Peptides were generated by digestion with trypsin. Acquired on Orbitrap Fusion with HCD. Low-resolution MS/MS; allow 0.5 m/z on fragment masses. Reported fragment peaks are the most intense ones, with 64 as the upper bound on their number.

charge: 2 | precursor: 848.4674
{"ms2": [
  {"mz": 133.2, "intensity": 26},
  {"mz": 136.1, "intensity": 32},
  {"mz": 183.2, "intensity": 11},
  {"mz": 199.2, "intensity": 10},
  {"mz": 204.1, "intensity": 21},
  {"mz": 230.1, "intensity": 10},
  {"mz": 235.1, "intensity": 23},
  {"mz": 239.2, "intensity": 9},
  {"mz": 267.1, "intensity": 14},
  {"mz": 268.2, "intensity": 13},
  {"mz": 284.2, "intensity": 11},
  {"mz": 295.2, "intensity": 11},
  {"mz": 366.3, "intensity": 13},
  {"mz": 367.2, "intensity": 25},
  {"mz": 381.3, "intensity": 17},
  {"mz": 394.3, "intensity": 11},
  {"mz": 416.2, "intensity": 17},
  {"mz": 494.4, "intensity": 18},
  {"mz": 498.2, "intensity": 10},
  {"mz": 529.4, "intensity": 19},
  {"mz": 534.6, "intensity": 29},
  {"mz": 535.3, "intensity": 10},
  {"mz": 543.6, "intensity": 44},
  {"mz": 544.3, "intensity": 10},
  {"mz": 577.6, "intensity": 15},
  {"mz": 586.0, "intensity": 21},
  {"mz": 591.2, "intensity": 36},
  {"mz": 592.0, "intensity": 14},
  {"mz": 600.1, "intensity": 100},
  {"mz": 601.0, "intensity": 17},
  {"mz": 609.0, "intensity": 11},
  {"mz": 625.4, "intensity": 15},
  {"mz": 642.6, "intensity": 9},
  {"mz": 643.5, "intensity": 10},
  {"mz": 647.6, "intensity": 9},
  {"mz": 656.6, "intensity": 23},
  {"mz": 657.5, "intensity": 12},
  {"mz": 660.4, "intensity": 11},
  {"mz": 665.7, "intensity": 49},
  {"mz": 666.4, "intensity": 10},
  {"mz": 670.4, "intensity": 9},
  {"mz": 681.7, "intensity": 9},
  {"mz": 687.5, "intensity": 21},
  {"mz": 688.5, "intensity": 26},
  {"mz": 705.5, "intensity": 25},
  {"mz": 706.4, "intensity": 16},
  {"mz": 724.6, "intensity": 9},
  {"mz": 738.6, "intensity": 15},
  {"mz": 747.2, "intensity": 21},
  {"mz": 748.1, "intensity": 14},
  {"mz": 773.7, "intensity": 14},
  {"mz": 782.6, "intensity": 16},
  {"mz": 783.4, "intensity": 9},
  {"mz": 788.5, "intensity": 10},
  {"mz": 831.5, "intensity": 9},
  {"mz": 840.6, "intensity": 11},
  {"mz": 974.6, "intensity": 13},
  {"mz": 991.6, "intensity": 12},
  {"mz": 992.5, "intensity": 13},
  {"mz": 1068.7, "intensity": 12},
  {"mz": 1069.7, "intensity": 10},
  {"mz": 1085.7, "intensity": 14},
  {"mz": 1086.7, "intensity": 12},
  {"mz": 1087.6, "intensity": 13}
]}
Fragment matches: 133.2 -> y1, 204.1 -> y2, 367.2 -> y3, 498.2 -> y4, 991.6 -> y9, 394.3 -> b3, 705.5 -> b6, 1085.7 -> b10, 543.6 -> b10^2, 600.1 -> b11^2, 665.7 -> b12^2, 1087.6 -> y10-NH3, 239.2 -> b2-H2O, 687.5 -> b6-H2O, 688.5 -> b6-NH3, 1068.7 -> b10-NH3, 366.3 -> a3, 136.1 -> immonium Y, 1069.7 -> b10-NH3 iso1, 1086.7 -> b10 iso1
Proposed sequence: QKHPTIPIGLLMYAN
Certainty: almost certain, 99%
Other candidates: n/a
Modifications: none | Error: +1.4 ppm | Intensity explained: 44% | Bonds covered: 7 of 14 | Neutral mass: 1694.920 Da | Termini: one end was not made by the enzyme | Residues the ladder does not order: Q1-H3, P4-I6, P7-L10